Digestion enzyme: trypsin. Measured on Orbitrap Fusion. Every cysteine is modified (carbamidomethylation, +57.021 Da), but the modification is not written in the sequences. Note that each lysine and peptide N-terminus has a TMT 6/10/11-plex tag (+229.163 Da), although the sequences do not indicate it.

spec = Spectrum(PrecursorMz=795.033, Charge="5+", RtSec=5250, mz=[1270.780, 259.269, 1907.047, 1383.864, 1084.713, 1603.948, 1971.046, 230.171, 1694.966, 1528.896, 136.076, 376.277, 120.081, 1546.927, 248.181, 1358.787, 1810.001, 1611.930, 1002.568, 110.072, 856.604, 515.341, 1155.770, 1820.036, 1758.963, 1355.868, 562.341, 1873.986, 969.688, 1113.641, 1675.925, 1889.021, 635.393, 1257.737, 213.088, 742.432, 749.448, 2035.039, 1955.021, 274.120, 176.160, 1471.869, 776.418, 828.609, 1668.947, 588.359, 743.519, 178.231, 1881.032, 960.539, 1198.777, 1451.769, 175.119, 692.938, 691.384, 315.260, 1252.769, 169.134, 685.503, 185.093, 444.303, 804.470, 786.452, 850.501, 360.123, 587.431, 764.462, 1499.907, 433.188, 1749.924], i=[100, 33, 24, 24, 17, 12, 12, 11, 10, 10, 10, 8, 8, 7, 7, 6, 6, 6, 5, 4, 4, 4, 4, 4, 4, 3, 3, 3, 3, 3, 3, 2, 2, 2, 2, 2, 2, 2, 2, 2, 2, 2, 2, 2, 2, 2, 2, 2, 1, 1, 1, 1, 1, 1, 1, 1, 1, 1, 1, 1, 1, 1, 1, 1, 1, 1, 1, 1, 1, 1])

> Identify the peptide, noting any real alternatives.
1) KVGLIDADIYGFSVPDM[Oxidation]M[Oxidation]GITVRPTIEGEK (almost certain, 99%)

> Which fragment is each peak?
120.081 -> imm. F, 136.076 -> imm. Y, 185.093 -> internal-PD-CO, 213.088 -> internal-PD, 230.171 -> intact tag, 360.123 -> internal-PDM[Oxidation], 376.277 -> y1, 562.341 -> y3, 587.431 -> b1, 691.384 -> y4, 743.519 -> b3, 786.452 -> y5-H2O, 804.470 -> y5, 828.609 -> a4, 856.604 -> b4, 969.688 -> b5, 1002.568 -> y7, 1084.713 -> b6, 1252.769 -> b8-H2O, 1257.737 -> y9, 1270.780 -> b8, 1355.868 -> a9, 1358.787 -> y10, 1383.864 -> b9, 1471.869 -> y11, 1528.896 -> y12, 1546.927 -> b10, 1603.948 -> b11, 1611.930 -> y13-CH4SO, 1675.925 -> y13, 1758.963 -> y14-CH4SO, 1820.036 -> b13-H2O, 1873.986 -> y15-CH4SO, 1971.046 -> y16-CH4SO, 2035.039 -> y16

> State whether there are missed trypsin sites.
Missed cleavage count: 1; located after K1.

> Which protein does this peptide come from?
Iron-sulfur cluster carrier protein (salA, P50863), residues 137 to 166.